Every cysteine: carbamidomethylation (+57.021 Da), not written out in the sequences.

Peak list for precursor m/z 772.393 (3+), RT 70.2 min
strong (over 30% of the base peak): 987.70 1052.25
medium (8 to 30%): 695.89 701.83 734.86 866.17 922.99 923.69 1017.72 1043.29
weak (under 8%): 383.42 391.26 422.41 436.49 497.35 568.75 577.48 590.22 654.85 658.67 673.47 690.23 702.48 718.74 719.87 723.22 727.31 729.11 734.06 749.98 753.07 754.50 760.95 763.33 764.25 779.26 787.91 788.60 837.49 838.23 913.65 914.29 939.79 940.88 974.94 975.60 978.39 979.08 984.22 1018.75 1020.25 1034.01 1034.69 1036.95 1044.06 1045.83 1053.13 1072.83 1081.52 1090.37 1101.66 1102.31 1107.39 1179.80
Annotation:
654.85  y_11++
787.91  y_13++ +EH
837.49  y_14++ +V
866.17  y_15++ +G
922.99  y_16++ +N
987.70  y_17++ +E
1052.25  y_18++ +E
701.83  y_18+++
1101.66  y_19++ +V
734.86  y_19+++
1043.29  y_18-H2O++
695.89  y_18-H2O+++
Assignment: LVEENGVEHEGELDR[+10.0083]YPLAK[+8.0142] 99%
Mods: a heavy SILAC label on R15 and a heavy SILAC label on K20
Theoretical neutral mass: 2314.1560 Da
Matched intensity: 66%
Backbone bonds with an ion: 8 of 19
Observed mass: 2314.157 Da

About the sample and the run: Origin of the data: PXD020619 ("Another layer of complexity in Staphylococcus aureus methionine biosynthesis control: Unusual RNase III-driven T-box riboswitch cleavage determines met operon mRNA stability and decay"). The biological source of the sample is Staphylococcus aureus subsp. aureus str. Newman. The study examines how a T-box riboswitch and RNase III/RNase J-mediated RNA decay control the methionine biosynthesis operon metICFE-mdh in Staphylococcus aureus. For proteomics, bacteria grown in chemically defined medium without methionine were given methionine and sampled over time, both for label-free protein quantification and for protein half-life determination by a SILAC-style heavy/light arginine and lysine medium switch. The protein sample was treated with trypsin for digestion. Frag. method: CID. Fragment m/z values are accurate only to about 0.5.